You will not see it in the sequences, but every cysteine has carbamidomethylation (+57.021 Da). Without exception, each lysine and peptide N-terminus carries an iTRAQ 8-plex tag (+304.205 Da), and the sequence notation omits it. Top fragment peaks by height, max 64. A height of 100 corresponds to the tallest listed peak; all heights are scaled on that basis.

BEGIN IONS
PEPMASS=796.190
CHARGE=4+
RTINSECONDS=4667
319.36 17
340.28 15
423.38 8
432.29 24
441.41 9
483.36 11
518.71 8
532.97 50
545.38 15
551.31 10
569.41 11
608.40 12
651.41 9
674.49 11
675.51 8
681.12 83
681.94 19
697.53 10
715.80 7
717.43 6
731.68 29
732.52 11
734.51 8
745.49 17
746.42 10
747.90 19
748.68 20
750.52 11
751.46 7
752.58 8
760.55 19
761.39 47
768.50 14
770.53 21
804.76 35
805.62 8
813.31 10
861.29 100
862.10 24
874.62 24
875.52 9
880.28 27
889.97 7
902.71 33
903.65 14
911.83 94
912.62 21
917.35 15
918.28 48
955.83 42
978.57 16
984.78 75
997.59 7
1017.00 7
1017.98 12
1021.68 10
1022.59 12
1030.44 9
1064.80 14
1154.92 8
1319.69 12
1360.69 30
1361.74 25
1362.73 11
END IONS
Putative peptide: EKVVPM(ox)ADIITPNQFEAELLSGR
Certainty: firm
Intensity explained: 49%
Neutral mass: 3180.731 Da
Residues whose order the peaks leave open: E1-V3, P5-D8, P12-N13, S21-R23
Fragment annotation: 319.36 y3; 432.29 y4; 483.36 b3²⁺; 532.97 b4²⁺; 545.38 y5; 674.49 y6; 681.12 y12²⁺; 731.68 y13²⁺; 745.49 y7; 746.42 y7+i; 747.90 b8²⁺; 804.76 b9²⁺; 861.29 b10²⁺; 874.62 y8; 875.52 y8+i; 911.83 b11²⁺; 1017.00 b13²⁺; 1021.68 y9; 1064.80 b4; 1154.92 b15²⁺; 1319.69 b18²⁺; 1360.69 y12; 1361.74 y12+i

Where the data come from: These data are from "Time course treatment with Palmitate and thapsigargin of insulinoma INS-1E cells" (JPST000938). Material from Rattus rattus was analysed. Enzyme used for proteolysis: trypsin. Instrument: LTQ Orbitrap Velos, CID. Fragment masses are of low resolution, good to about 0.5 m/z.